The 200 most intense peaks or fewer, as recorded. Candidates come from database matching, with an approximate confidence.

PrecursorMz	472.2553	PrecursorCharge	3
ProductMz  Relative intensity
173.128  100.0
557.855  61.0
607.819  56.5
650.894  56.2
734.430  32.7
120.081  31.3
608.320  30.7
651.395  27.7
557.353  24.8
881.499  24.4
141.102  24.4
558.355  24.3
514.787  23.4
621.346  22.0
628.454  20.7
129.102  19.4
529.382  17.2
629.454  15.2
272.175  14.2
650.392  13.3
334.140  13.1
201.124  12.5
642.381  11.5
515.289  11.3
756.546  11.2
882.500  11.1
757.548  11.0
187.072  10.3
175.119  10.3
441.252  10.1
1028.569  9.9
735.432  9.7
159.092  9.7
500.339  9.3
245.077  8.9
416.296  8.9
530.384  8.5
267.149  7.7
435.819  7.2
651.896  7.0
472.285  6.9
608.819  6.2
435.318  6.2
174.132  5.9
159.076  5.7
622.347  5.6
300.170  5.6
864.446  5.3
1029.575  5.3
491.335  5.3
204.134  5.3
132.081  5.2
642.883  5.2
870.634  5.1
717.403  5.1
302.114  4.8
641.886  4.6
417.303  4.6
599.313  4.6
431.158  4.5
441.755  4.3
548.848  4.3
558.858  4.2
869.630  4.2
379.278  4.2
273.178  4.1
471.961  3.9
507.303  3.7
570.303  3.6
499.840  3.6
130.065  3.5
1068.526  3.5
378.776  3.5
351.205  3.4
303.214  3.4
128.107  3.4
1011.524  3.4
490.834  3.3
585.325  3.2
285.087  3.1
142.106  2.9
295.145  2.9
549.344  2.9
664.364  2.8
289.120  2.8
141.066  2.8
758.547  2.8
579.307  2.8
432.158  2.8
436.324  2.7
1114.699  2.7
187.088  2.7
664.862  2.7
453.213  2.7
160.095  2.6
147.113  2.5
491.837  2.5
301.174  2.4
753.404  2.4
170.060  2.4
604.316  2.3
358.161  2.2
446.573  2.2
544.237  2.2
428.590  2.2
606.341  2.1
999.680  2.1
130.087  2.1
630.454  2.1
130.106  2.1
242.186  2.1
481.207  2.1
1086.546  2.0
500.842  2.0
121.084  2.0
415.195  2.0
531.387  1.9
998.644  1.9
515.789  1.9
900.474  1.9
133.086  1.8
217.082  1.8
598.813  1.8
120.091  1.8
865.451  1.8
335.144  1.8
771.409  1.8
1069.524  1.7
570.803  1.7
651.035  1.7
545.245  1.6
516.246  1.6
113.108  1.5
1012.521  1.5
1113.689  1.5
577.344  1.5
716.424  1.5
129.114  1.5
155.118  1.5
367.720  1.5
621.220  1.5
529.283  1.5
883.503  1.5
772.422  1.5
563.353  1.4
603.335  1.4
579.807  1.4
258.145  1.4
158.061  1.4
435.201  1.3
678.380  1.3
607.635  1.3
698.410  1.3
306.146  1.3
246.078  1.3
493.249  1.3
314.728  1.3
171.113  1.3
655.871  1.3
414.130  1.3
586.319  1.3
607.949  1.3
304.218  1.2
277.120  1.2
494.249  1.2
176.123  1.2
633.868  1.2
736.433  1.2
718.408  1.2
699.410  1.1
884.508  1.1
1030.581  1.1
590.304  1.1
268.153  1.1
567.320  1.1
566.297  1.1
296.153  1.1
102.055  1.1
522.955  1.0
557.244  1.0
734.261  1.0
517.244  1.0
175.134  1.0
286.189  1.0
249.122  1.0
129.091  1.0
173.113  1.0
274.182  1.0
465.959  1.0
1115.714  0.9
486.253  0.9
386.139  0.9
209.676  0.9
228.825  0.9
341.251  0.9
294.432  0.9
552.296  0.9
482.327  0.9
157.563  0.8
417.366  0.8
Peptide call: SLGEFFLNRFGK [0.99]
Chemical formula: C67H99N17O17
Matched intensity: 45%
Bond coverage: 11 of 11
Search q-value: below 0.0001
Source protein: UDP-galactopyranose mutase (Amuc_1072, B2UR13)
Protein positions: 132-143
Stretches of unproven order: none
Peak annotations:
  102.055 E immonium
  120.081 F immonium
  121.084 F immonium 13C
  129.102 y1-18
  129.114 R immonium
  130.087 y1-17
  147.113 y1
  159.076 internal GE-28
  171.113 internal LG
  173.128 a2
  174.132 a2 13C
  175.134 a2 13C2
  187.072 internal GE
  201.124 b2
  204.134 y2
  249.122 internal EF-28
  258.145 b3
  267.149 internal FF-28
  268.153 internal FF-28 13C
  277.120 internal EF
  295.145 internal FF
  334.140 internal GEF
  335.144 internal GEF 13C
  351.205 y3
  367.720 y6^2
  441.252 y7^2
  441.755 y7^2 13C
  481.207 internal GEFF
  507.303 y4
  514.787 y8^2
  515.289 y8^2 13C
  515.789 y8^2 13C2
  516.246 b5-18
  570.303 y9-18^2
  570.803 y9-18^2 13C
  579.307 y9^2
  579.807 y9^2 13C
  598.813 y10-18^2
  599.313 y10-17^2
  604.316 y5-17
  607.819 y10^2
  608.320 y10^2 13C
  608.819 y10^2 13C2
  621.346 y5
  622.347 y5 13C
  664.364 y11^2
  664.862 y11^2 13C
  717.403 y6-17
  718.408 y6-17 13C
  734.430 y6
  735.432 y6 13C
  736.433 y6 13C2
  881.499 y7
  882.500 y7 13C
  883.503 y7 13C2
  884.508 y7 13C3
  1028.569 y8
  1029.575 y8 13C
  1030.581 y8 13C2
Likely co-fragmented peptide: LWDELKVLLKR [z=3] - y1 175.119, b2 300.170, y2 303.214, b3 415.195, y3 416.296, y4 529.382, b4 544.237, y5 628.454, y6 756.546, y7 869.630

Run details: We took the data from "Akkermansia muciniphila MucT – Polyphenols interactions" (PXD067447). The sample was taken from Akkermansia muciniphila ATCC BAA-835. Protease for the digest: trypsin. Acquired on Orbitrap Exploris 480 with HCD.